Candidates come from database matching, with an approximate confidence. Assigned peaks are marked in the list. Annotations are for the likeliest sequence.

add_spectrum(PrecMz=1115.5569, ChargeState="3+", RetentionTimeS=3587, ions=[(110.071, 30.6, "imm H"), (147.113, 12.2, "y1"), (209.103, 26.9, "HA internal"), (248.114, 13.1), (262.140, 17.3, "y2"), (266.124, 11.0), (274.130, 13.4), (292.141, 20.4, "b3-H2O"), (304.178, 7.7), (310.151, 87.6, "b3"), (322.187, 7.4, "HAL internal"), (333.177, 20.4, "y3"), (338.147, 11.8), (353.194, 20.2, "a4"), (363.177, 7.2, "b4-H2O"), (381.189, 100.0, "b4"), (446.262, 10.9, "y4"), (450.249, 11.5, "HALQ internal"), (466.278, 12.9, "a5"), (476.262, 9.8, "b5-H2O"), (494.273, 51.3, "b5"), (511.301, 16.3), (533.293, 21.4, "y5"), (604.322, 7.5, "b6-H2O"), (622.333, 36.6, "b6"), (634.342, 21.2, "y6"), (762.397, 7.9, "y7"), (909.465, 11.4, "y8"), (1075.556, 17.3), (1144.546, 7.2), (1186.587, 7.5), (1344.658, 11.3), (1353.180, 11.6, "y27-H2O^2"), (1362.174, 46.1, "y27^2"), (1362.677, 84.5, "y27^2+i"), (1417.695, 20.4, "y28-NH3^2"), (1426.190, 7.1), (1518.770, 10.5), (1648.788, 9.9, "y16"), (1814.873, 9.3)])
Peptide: ATHALQPTGTGSVAFTRPGQGSNAQFQTSLADK
Confidence: 0.90
Modified residues: none
Calculated monoisotopic mass: 3343.6545 Da
Mass error: -1.7 ppm
Cleavages seen: 13 of 32
Protein: Transmembrane protein (TGME49_310360, A0A125YSJ0)
Protein's organism: Toxoplasma gondii

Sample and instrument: Sample: Toxoplasma gondii ME49. Recorded for this sample: strain: ME49; extract: in-gel tryptic digest. Digestion of the proteins employed trypsin. The peptides were measured on Orbitrap Eclipse.